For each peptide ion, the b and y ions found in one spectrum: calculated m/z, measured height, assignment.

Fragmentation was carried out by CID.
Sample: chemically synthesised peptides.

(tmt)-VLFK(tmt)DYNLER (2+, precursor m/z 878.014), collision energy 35
694.352		100 y5
1061.676		91 b5
1580.909		22 b9
1426.789		18 y9
790.958		14 b9++
531.289		13 y4
713.898		12 y9++
1313.705		10 y8
669.895		9 b7++
329.239		8 b1
442.323		7 b2
809.379		7 y6
1166.637		7 y7
946.649		6 b4
589.391		4 b3
657.356		4 y8++
726.437		4 b8++
1224.739		3 b6
1338.782		3 b7
1451.866		3 b8
417.246		1 y3
583.822		1 y7++

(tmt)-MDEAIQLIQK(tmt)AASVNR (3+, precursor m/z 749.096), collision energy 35
885.525		100 y14++
1036.085		67 b15++
728.943		62 y11++
676.317		51 b4
476.238		48 b2
917.460		36 b6
850.495		34 b11++
929.529		30 b13++
617.337		26 y6
789.401		26 b5
814.976		26 b10++
608.372		23 y9++
605.280		21 b3
821.004		21 y13++
943.039		21 y15++
1030.544		20 b7
1102.653		20 y8
475.262		18 y4
546.299		16 y5
551.830		15 y8++
664.914		15 y10++
785.486		15 y12++
974.594		13 y7
1215.737		10 y9
487.801		8 y7++
1143.628		8 b8
361.211		7 b1
979.063		7 b14++
1271.687		5 b9
289.162		3 y2
388.230		3 y3
1328.821		3 y10
1456.880		3 y11

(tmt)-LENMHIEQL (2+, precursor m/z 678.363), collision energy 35
548.787		100 b7++
612.816		77 b8++
427.723		55 b5++
967.523		50 b6
854.439		42 b5
484.265		37 b6++
717.380		28 b4
1096.566		24 b7
639.346		6 y5
586.340		5 b3
260.160		4 y2
389.203		4 y3
472.297		4 b2
502.287		3 y4
884.429		2 y7
343.254		1 b1
770.387		1 y6

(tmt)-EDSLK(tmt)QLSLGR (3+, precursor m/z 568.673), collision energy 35
615.890		100 y9++
474.240		73 b2
765.451		44 b10++
516.310		34 b5++
580.340		27 b6++
673.399		27 y6
680.398		27 b8++
636.882		21 b7++
736.940		16 b9++
674.356		10 b4
432.257		9 y4
359.213		8 b1
545.341		8 y5
175.119		5 y1
345.224		3 y3
561.272		3 b3
173.116		2 y3++
232.140		2 y2
572.374		2 y8++

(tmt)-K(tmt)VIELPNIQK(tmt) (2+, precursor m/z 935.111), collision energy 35
828.514		100 y5
1041.707		68 b5
587.428		50 b1
686.497		34 b2
799.581		34 b3
1282.793		33 y9
1183.725		30 y8
928.623		27 b4
1070.641		24 y7
941.598		21 y6
376.276		18 y1
504.334		18 y2
1365.887		17 b8
1493.946		17 b9
626.905		11 b7++
1252.803		10 b7
617.418		9 y3
747.476		6 b9++
683.447		5 b8++
731.461		5 y4
521.357		3 b5++
1138.760		1 b6

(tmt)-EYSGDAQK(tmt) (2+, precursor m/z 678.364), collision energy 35
575.371		100 y3
781.357		99 b5
997.515		25 y7
359.213		19 b1
834.452		18 y6
522.276		14 b2
376.276		13 y1
747.420		12 y5
980.452		12 b7
609.308		9 b3
504.334		7 y2
852.394		7 b6
666.330		4 b4
690.398		3 y4

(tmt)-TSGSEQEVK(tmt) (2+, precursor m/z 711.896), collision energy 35
948.520		100 y6
475.344		83 y2
1047.516		60 b8
376.276		59 y1
691.346		49 b5
1092.573		48 y8
732.445		37 y4
604.387		30 y3
819.405		26 b6
1005.541		24 y7
331.218		16 b1
562.303		15 b4
418.250		13 b2
861.488		13 y5
474.764		5 y6++
546.790		2 y8++
503.274		1 y7++